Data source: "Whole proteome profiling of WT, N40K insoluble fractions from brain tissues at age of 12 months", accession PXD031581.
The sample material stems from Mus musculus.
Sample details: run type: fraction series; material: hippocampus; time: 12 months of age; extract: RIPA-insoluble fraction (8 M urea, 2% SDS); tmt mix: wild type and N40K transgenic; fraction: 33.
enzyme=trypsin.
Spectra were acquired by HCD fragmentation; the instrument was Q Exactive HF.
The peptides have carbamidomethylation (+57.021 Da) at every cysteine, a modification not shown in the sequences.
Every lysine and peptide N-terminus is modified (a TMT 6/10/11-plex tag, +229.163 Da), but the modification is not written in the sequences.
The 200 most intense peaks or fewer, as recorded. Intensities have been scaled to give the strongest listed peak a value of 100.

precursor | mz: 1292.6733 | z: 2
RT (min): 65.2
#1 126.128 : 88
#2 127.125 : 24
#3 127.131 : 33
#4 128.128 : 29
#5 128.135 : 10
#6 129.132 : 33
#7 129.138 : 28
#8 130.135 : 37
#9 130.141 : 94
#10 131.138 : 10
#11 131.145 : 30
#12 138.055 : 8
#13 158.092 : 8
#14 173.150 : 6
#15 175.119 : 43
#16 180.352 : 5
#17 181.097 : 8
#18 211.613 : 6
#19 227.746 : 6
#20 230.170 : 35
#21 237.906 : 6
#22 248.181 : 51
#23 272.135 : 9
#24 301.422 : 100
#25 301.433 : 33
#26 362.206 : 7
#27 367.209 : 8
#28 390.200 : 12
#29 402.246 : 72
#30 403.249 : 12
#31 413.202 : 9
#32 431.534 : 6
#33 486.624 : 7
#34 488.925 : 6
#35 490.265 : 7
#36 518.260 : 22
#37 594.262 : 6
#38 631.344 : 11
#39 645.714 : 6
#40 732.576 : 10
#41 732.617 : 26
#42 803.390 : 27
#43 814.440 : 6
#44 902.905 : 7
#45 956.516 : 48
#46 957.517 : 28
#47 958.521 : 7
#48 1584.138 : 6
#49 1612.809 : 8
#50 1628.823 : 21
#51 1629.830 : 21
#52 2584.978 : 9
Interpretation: CQLGDRLNVEVDAAPTVDLNR, probability 90%
Elemental formula: C105[13C]4H183N32[15N]O37S | Theoretical neutral mass: 2583.3278 Da | Mass error: +1.6 ppm | Explained intensity: 71% | Measured neutral mass: 2583.332 Da
Fragment ions: 175.119 is y1, 402.246 is y3, 814.440 is y7, 956.516 is y9, 390.200 is b1, 518.260 is b2, 631.344 is b3, 803.390 is b5, 1628.823 is b12, 158.092 is y1-NH3, 272.135 is y2-NH3, 362.206 is a1, 490.265 is a2, 413.202 is internal PTVD, 230.170 is intact tag, 126.128 is reporter ion, 127.125 is reporter ion, 127.131 is reporter ion, 128.128 is reporter ion, 128.135 is reporter ion, 129.132 is reporter ion, 129.138 is reporter ion, 130.135 is reporter ion, 130.141 is reporter ion, 131.138 is reporter ion, 131.145 is reporter ion, 403.249 is y3 isotope, 957.517 is y9 isotope, 958.521 is y9 2nd isotope, 1629.830 is b12 isotope